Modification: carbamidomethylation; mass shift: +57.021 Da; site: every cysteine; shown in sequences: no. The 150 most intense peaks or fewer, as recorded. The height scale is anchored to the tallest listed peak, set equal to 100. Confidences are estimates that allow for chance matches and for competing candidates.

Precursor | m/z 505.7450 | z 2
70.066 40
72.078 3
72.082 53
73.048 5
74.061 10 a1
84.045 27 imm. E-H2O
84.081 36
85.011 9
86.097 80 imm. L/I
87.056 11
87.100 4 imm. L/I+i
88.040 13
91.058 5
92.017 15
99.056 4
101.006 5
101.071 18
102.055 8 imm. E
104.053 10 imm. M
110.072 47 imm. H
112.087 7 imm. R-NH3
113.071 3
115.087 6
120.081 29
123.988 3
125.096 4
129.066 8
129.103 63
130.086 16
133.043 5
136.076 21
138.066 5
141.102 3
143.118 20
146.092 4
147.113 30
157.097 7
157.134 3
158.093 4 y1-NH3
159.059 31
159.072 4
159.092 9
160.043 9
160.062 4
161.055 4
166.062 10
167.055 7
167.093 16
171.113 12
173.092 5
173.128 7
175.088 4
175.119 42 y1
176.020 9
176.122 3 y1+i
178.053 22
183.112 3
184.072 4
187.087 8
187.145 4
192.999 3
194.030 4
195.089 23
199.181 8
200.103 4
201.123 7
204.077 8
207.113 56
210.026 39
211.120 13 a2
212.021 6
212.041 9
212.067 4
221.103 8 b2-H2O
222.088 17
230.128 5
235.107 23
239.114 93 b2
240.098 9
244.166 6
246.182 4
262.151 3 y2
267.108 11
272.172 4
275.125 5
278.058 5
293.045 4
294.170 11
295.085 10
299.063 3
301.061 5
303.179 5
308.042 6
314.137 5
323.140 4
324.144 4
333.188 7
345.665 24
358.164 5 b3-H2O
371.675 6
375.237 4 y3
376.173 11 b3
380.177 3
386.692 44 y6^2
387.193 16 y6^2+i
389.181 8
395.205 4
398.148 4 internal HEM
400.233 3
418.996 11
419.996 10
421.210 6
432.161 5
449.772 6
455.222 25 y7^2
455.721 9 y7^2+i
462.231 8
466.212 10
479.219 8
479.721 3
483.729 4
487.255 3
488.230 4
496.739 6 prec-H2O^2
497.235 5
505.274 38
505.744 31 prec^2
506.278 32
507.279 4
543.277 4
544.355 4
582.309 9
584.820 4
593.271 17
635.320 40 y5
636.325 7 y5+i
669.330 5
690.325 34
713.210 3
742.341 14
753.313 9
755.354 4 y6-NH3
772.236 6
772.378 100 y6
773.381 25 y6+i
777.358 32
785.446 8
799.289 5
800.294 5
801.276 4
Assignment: THHEMISR [firm]
Modified residues: none; Share of listed intensity explained: 34%; Cleavages seen: 6 of 7; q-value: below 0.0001; Neutral mass: 1009.475 Da

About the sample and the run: The sample originates from Arabidopsis thaliana. Recorded for this sample: material: seedlings, GFP immunoprecipitate. Digestion of the proteins employed trypsin. Measurements were performed with Q Exactive Plus as the instrument.